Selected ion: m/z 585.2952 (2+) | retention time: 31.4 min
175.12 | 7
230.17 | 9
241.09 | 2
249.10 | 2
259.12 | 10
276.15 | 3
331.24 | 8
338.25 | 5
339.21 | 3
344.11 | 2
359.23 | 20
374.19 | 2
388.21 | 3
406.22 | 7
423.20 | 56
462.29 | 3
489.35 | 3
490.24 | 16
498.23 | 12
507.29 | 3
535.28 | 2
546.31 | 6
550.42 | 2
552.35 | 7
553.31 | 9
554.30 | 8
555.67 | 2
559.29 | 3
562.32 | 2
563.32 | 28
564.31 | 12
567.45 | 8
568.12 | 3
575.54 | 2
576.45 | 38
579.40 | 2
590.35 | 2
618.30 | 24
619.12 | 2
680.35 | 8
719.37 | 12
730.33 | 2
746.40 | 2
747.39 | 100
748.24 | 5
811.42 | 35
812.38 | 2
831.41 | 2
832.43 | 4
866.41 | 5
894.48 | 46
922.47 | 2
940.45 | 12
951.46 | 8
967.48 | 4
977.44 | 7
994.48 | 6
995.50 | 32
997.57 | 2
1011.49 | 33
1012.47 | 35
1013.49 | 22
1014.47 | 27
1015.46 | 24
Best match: (tmt)-EMQEFTR
Conf.: 99%
Calculated monoisotopic mass: 1168.5749 Da
Precursor error: +0.8 ppm
Matched intensity: 59%
Organism: Homo sapiens
Precursor neutral mass: 1168.576 Da
Order not fixed by the main ion series: none
Fragment matches: 175.12 = y1, 259.12 = y2-NH3, 276.15 = y2, 331.24 = a1, 359.23 = b1, 423.20 = y3, 462.29 = a2, 490.24 = b2, 535.28 = y4-NH3, 552.35 = y4, 576.45 = precursor-H2O 2+, 590.35 = a3, 618.30 = b3, 619.12 = b3 M+1, 680.35 = y5, 719.37 = a4, 730.33 = b4-NH3, 747.39 = b4, 748.24 = b4 M+1, 811.42 = y6, 812.38 = y6 M+1, 866.41 = a5, 894.48 = b5, 967.48 = a6, 977.44 = b6-H2O, 995.50 = b6

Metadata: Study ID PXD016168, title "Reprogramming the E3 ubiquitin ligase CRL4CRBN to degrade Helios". Origin (species): Homo sapiens. Experimental condition: run type: fraction series; strain: Jurkat; material: cells; health: T-cell acute lymphoblastic leukemia cell line; time: 4 hours; tmt channels: vehicle (DMSO) x3, ALV1 1 µM, ALV2 1 µM; fraction: 10. Digestion: trypsin. Acquisition details: instrument Orbitrap Fusion Lumos, fragmentation CID. Low-resolution MS/MS; allow 0.5 m/z on fragment masses.